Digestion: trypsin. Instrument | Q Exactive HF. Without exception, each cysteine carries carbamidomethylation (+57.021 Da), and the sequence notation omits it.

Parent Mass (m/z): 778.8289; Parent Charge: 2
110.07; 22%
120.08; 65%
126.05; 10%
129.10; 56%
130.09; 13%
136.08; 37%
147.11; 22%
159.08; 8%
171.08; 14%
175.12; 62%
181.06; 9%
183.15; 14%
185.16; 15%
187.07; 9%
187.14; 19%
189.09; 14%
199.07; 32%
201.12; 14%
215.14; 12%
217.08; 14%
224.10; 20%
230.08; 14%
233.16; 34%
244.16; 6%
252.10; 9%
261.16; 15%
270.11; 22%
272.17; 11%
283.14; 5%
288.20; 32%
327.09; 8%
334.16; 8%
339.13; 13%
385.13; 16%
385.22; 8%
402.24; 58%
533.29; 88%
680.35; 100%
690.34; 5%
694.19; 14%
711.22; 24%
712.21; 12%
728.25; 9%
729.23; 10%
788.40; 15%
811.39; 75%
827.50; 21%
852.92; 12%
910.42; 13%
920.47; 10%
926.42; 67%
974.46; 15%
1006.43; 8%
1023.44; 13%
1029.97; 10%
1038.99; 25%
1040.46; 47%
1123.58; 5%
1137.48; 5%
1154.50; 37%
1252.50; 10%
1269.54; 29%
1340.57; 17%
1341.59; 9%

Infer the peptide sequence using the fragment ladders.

Since the precursor at m/z 778.8289 has charge 2+, its neutral mass is 1555.643 Da.

In the y series, reading runs from the C-terminus and begins at water plus a proton (19.018):
y1 175.12: +156.10 = R
y2 288.20: +113.08 = L/I
y3 402.24: +114.04 = N
y4 533.29: +131.05 = M
y5 680.35: +147.06 = F
y6 811.39: +131.04 = M
y7 926.42: +115.03 = D
y8 1040.46: +114.04 = N
y9 1154.50: +114.04 = N
y10 1269.54: +115.04 = D
y11 1340.57: +71.03 = A
What is left from the last y ion to MH+: 216.08 = a gap that fits D + T, or E + S (order open)

What the steps support is (216.08 Da)ADNNDMFMNLR; they leave the rest open. L = Leu or Ile.

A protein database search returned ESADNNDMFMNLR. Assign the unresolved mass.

ES weighs 216.075, for the gap of 216.08.
The whole peptide comes to 1555.640 Da, against 1555.643 measured.

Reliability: confident
Assignments:
ion	m/z
y5	680.35
y4	533.29
y6	811.39
y7	926.42
imm. F	120.08
y1	175.12
y3	402.24
y8	1040.46
y9	1154.50
b2-H2O	199.07
y2	288.20
y10	1269.54
b3-H2O	270.11
y11	1340.57
b4-H2O	385.13
b2	217.08
internal DN	230.08
a2	189.09
y8-NH3	1023.44
b7-NH3	729.23
y10-NH3	1252.50
internal AD	187.07
b7-H2O	728.25
internal SA	159.08
y3-NH3	385.22
y9-NH3	1137.48